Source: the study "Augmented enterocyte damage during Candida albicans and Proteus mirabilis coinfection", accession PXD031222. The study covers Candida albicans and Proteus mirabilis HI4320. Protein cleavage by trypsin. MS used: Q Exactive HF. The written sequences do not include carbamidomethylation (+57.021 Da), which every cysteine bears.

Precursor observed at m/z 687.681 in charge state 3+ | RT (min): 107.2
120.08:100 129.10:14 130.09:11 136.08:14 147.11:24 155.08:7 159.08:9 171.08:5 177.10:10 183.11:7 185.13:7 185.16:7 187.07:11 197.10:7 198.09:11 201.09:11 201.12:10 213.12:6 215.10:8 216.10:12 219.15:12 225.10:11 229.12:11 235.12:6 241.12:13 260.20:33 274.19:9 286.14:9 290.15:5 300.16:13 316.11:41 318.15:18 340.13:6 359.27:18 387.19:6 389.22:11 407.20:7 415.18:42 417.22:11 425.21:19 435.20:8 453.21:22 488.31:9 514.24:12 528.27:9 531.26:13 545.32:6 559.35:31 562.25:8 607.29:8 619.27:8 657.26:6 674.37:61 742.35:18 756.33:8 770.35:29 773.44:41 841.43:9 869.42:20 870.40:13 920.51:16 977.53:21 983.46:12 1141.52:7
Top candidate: IDSHPGYVNTGFVDAEVLK
Assignment confidence: secure
Calculated monoisotopic mass: 2060.0215 Da | Share of listed intensity explained: 82% | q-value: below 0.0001 | From protein: Protein UshA [includes: UDP-sugar hydrolase and 5'-nucleotidase] (ushA, B4F1P5) | Residues: 512-530 | Protein's organism: Proteus mirabilis | Measured neutral mass: 2060.021 Da
Fragment matches: 120.08 = imm F; 129.10 = y1-18; 130.09 = y1-17; 136.08 = imm Y; 147.11 = y1; 155.08 = int. PG; 159.08 = int. TG; 187.07 = int. DA; 197.10 = int. SH-28; 198.09 = int. NT-18; 201.09 = int. AE; 201.12 = a2; 215.10 = int. VD; 216.10 = int. NT; 225.10 = int. SH; 229.12 = b2; 235.12 = int. HP; 260.20 = y2; 286.14 = int. VDA; 300.16 = int. AEV; 316.11 = int. DAE; 318.15 = int. PGY; 340.13 = int. DSH; 359.27 = y3; 415.18 = int. VDAE; 417.22 = int. PGYV; 425.21 = a4; 435.20 = b4-18; 453.21 = b4; 488.31 = y4; 531.26 = int. PGYVN; 559.35 = y5; 607.29 = b6; 674.37 = y6; 742.35 = a7; 770.35 = b7; 773.44 = y7; 841.43 = a8; 869.42 = b8; 920.51 = y8; 977.53 = y9; 983.46 = b9; 1141.52 = b11